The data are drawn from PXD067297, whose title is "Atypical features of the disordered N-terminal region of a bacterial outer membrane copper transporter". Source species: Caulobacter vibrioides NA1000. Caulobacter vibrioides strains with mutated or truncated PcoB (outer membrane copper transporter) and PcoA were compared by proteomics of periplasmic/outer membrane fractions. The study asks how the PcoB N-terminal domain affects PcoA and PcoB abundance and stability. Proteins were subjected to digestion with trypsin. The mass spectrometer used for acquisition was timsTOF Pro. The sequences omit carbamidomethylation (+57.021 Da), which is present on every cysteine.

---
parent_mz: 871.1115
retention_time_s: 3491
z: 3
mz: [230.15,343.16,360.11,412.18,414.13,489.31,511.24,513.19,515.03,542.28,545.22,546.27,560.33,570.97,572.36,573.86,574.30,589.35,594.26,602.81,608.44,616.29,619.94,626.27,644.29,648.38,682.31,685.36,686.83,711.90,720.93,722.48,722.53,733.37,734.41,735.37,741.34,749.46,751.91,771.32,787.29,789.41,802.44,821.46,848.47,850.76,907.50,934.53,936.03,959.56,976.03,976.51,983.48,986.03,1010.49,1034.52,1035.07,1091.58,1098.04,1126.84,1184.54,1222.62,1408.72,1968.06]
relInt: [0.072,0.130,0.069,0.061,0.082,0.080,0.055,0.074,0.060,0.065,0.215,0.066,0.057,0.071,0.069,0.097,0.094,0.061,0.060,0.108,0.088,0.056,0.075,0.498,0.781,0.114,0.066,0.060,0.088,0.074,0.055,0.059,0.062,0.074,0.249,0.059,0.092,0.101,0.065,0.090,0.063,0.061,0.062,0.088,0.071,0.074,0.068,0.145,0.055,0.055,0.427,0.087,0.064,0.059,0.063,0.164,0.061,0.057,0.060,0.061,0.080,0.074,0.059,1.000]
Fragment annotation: y20 = 1968.06 | b6 = 644.29 | b6-H2O = 626.27 | y20-NH3^2+ = 976.03 | y8 = 734.41 | b5 = 545.22 | y10 = 1034.52 | internal IND = 343.16 | y11^2+ = 574.30 | b7 = 741.34 | y5 = 489.31 | b12 = 1222.62 | y2-H2O = 230.15 | y18^2+ = 907.50 | y15^2+ = 751.91 | y16^2+ = 802.44 | b4-H2O = 412.18 | y22^2+ = 1091.58 | a6 = 616.29
Suggested sequence: DSINDVPGPITLAGNIWNSSAAGITK, probability 90%
Mods: none | Monoisotopic mass: 2610.3289 Da | Matched intensity: 57% | Cleavages seen: 12 of 25 | From protein: TonB-dependent outer membrane receptor (CCNA_01155, A0A0H3C8S1) | Location: 560-585 | Organism: Caulobacter vibrioides | Residues the ladder does not order: D1-N4, P9-I10, A13-N15, W17-N18, S19-A21, A22-K26